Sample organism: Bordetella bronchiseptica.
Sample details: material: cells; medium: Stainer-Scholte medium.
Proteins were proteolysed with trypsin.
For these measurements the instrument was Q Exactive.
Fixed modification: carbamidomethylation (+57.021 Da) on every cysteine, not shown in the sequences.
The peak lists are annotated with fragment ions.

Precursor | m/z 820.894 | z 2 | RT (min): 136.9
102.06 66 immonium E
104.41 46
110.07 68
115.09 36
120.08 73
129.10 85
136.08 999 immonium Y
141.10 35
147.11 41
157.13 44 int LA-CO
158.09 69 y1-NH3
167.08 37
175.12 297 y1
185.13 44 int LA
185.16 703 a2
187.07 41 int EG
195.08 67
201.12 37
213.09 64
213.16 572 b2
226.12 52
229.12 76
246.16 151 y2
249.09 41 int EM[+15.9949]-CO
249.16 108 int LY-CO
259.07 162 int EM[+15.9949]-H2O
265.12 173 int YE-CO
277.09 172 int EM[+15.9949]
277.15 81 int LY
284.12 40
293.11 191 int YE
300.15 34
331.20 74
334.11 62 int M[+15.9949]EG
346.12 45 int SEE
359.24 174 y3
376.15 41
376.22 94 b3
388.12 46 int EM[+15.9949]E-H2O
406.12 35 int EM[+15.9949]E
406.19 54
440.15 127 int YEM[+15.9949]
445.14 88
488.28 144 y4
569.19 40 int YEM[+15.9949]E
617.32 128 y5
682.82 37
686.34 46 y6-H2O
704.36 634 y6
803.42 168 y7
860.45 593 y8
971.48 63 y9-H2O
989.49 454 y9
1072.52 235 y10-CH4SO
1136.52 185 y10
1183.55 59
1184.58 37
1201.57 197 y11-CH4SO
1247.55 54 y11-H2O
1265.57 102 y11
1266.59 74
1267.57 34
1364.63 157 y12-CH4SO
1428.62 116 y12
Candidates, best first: {"VLYEM[+15.9949]EGVSEELAR": "99%"}
PTMs: oxidation on M5 | Monoisotopic mass: 1639.7763 Da | Matched intensity: 86% | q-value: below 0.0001 | From protein: Large ribosomal subunit protein uL16 (rplP, Q7WRB8)